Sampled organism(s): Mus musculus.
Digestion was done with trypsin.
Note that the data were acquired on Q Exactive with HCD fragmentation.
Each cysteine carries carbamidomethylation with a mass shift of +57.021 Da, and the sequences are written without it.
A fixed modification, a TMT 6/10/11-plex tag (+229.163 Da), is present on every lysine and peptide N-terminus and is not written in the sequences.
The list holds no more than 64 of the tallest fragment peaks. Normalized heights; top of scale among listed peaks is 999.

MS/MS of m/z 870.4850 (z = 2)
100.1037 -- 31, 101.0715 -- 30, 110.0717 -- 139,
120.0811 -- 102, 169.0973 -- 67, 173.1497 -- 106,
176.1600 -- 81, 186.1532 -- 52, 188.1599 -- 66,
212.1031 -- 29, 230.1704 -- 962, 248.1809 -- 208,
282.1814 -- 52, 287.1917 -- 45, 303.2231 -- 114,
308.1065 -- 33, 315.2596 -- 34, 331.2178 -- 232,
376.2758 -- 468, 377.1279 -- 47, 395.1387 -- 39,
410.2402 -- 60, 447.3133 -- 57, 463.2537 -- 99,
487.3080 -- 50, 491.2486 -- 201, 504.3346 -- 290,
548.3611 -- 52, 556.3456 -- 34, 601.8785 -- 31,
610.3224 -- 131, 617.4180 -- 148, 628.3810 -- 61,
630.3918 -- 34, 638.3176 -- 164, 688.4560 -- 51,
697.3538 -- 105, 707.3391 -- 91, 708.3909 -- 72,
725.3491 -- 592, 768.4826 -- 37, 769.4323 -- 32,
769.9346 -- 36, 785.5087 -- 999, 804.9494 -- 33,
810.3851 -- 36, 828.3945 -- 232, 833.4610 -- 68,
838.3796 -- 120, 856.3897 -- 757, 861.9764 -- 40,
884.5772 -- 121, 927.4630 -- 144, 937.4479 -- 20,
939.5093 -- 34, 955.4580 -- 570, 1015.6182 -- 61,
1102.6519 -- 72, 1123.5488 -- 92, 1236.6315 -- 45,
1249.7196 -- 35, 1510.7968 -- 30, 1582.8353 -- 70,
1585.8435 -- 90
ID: TCFSMVPALQK
Reliability: 99%
Modified residues: only the fixed ones; Formula: C72[13C]8H132N16[15N]2O20S2; Monoisotopic mass: 1738.9516 Da; Error: +2.2 ppm; Share of listed intensity explained: 83%; Backbone bonds with an ion: 10 of 10; From protein: Isochorismatase domain-containing protein 2A (Isoc2a, P85094); Taxon: Mus musculus; Measured neutral mass: 1738.955 Da; Order not fixed by the main ion series: none
Peak annotations: 101.0715 -> immonium Q, 120.0811 -> immonium F, 169.0973 -> internal PA, 230.1704 -> cleaved tag, 282.1814 -> internal PAL, 303.2231 -> a1, 308.1065 -> internal CF, 331.2178 -> b1, 376.2758 -> y1, 377.1279 -> internal CFS-H2O, 395.1387 -> internal CFS, 410.2402 -> internal PALQ, 463.2537 -> a2, 487.3080 -> y2-NH3, 491.2486 -> b2, 504.3346 -> y2, 610.3224 -> a3, 617.4180 -> y3, 638.3176 -> b3, 688.4560 -> y4, 697.3538 -> a4, 707.3391 -> b4-H2O, 725.3491 -> b4, 768.4826 -> y5-NH3, 785.5087 -> y5, 828.3945 -> a5, 838.3796 -> b5-H2O, 856.3897 -> b5, 861.9764 -> parent-NH3^2, 884.5772 -> y6, 927.4630 -> a6, 937.4479 -> b6-H2O, 955.4580 -> b6, 1015.6182 -> y7, 1102.6519 -> y8, 1123.5488 -> b8, 1236.6315 -> b9, 1249.7196 -> y9